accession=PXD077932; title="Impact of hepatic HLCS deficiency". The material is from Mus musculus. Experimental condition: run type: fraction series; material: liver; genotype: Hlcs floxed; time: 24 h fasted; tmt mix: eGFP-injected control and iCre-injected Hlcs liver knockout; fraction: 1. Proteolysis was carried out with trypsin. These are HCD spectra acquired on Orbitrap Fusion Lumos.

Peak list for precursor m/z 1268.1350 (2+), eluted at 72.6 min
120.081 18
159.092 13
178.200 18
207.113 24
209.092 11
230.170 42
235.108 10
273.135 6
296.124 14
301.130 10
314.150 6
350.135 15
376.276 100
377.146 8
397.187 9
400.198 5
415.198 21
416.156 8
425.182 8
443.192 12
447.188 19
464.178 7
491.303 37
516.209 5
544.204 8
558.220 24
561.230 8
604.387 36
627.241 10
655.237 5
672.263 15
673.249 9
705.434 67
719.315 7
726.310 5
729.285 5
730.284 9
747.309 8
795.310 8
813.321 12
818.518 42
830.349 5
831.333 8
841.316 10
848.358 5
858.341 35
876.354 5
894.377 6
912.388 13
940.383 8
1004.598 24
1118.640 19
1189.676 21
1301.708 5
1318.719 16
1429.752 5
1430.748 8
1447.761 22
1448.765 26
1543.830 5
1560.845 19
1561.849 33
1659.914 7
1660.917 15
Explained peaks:
- y1 +K[+229.1629], 376.276
- y2 +D, 491.303
- y3 +L, 604.387
- y4 +T, 705.434
- y5 +L, 818.518
- y6 +W, 1004.598
- y7 +N, 1118.640
- y8 +A, 1189.676
- y9 +E, 1318.719
- y10 +E, 1447.761
- y11 +I, 1560.845
- y12 +V, 1659.914
- b7, 876.354
- y10-18, 1429.752
- y10-17, 1430.748
- y11-17, 1543.830
- b2-18, 209.092
- b3-18, 296.124
- b4-18, 443.192
- b5-18, 558.220
- b6-18, 672.263
- b6-17, 673.249
- b7-18, 858.341
- a7, 848.358
- int. SF-28, 207.113
- int. SF, 235.108
- int. NW-28, 273.135
- int. NW, 301.130
- int. SFD, 350.135
- int. FDN, 377.146
- int. NWV, 400.198
- int. DNW, 416.156
- int. PSFD, 447.188
- int. SFDN, 464.178
- int. PSFDN, 561.230
- int. PSFDNW, 747.309
- imm. F, 120.081
- imm. W, 159.092
- intact tag, 230.170
- y10 isotope, 1448.765
- y11 isotope, 1561.849
Peptide candidates:
- EPSFDNWVIEEANWLTLDK[+229.1629], probability 0.99
Modified residues: a TMT 6/10/11-plex tag on K19
Molecular formula: C114[13C]4H172N25[15N]O36
Theoretical neutral mass: 2534.2532 Da
Mass error: +0.9 ppm
Matched intensity: 80%
Cleavages seen: 12 of 18
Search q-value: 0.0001
Taxon: Mus musculus